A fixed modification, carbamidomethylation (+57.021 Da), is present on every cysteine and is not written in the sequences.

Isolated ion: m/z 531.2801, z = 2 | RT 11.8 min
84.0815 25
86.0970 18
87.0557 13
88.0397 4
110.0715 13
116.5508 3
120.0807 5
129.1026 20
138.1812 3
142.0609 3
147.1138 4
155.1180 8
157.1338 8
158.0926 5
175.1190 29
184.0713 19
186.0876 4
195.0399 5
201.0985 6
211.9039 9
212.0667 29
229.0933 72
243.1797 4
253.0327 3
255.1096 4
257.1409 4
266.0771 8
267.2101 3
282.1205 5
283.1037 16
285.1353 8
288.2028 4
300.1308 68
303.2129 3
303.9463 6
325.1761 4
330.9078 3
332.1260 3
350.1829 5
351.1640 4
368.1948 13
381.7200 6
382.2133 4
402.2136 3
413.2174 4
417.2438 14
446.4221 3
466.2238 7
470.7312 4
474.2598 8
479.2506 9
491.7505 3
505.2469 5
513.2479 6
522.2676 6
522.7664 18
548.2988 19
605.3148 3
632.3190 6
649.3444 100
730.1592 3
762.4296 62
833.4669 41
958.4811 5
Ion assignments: 175.1190 (y1 +R); 303.2129 (y2 +K); 548.2988 (y4 +MN); 649.3444 (y5 +T); 325.1761 (y5++); 762.4296 (y6 +I); 381.7200 (y6++); 833.4669 (y7 +A); 474.2598 (y8++ +N); 229.0933 (b2 +NN); 300.1308 (b3 +A); 413.2174 (b4 +I); 158.0926 (y1-NH3); 632.3190 (y5-NH3); 212.0667 (b2-NH3); 282.1205 (b3-H2O); 283.1037 (b3-NH3); 87.0557 (a1); 201.0985 (a2); 522.7664 (p-NH3++); 186.0876 (internal-NA); 84.0815 (imm. K-NH3); 86.0970 (imm. L/I)
Candidate peptides: {"NNAITMNKR": 0.99}
Molecular formula: C42H76N16O14S
Mass error: +0.8 ppm
Matched intensity: 69%
Protein match: Nebulin (Neb, A0A571BF58)
Organism: Mus musculus
Stretches of unproven order: M6-N7

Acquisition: Organism(s): Mus musculus. Digestion enzyme: trypsin. Which instrument and fragmentation? Q Exactive HF and HCD.